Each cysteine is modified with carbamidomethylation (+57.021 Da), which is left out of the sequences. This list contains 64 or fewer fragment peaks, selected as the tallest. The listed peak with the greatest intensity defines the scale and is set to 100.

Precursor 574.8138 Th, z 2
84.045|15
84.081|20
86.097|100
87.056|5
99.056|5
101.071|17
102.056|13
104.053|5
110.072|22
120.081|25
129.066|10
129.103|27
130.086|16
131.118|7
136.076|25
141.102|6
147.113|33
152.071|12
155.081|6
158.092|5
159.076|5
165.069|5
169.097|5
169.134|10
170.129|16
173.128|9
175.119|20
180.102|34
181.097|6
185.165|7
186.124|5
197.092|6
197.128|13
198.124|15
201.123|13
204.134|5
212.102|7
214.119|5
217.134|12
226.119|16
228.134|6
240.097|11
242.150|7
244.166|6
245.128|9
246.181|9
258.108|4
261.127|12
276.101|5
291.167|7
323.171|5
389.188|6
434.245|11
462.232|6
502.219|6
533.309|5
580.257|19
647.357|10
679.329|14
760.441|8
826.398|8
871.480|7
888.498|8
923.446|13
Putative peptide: IM[Oxidation]QINVGMVK [0.99]
PTMs: oxidation on M2
Molecular formula: C49H89N13O14S2
Precursor error: +3.2 ppm
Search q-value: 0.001
Protein match: Sensory neuron membrane protein 2 (scav-3, Q9XTT3)
Location: 427-436
Taxon: Caenorhabditis elegans
Observed mass: 1147.613 Da
Order taken from the database: I1-M2, G7-M8
Ion assignments:
| m/z | ion |
|---|---|
| 84.05 | imm Q-NH3 |
| 84.08 | imm K-NH3 |
| 86.10 | imm L/I |
| 87.06 | imm N |
| 101.07 | imm Q |
| 104.05 | imm M |
| 129.10 | y1-H2O |
| 130.09 | y1-NH3 |
| 147.11 | y1 |
| 197.13 | b2-CH4SO |
| 246.18 | y2 |
| 261.13 | b2 |
| 389.19 | b3 |
| 434.25 | y4 |
| 533.31 | y5 |
| 647.36 | y6 |
| 760.44 | y7 |
| 871.48 | y8-NH3 |
| 888.50 | y8 |

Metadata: The study covers Caenorhabditis elegans and Homo sapiens. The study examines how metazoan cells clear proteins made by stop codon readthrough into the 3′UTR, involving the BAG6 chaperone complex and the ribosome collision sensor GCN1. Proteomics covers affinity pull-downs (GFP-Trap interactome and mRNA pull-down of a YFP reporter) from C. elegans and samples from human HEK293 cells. Proteins were proteolysed with trypsin. Recorded with HCD fragmentation (instrument: Q Exactive HF).